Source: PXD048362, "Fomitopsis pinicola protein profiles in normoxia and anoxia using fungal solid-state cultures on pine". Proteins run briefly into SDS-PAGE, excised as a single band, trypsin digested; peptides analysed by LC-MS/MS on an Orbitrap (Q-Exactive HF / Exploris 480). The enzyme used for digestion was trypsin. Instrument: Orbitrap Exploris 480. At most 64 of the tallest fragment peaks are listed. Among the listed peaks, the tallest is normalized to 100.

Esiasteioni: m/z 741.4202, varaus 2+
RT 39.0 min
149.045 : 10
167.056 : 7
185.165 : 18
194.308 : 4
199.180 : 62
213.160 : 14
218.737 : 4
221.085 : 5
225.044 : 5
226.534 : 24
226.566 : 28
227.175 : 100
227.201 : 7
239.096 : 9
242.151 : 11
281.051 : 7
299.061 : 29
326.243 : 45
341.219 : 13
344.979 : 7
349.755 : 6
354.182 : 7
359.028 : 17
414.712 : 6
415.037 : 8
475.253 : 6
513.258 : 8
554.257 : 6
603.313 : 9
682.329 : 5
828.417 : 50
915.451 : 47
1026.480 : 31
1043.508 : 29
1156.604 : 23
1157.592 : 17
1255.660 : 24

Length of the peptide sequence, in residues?
The peptide is 13 residues long.

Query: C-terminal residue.
Residue: lysine (K).

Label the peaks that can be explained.
int(IV-CO)	185.165
a2	199.180
int(IV)	213.160
b2	227.175
int(IQ)	242.151
b3	326.243
int(VIQ)	341.219
y7²⁺	414.712
y4	475.253
y9-H2O²⁺	513.258
int(PQQEA)	554.257
y5	603.313
y7	828.417
y8	915.451
y9-NH3	1026.480
y9	1043.508
y10	1156.604
y11	1255.660

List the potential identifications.
IIVIQSPQQEAQK (very strong)

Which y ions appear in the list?
y4, y5, y7, y8, y9, y10 and y11.

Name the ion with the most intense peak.
That's b2 at m/z 227.175, in other words the first 2 residues (II), charge 1+.

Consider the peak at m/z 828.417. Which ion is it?
The peak at m/z 828.417 comes from y7, that is, the last 7 residues (PQQEAQK), charge 1+.

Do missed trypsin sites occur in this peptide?
Missed cleavages: none.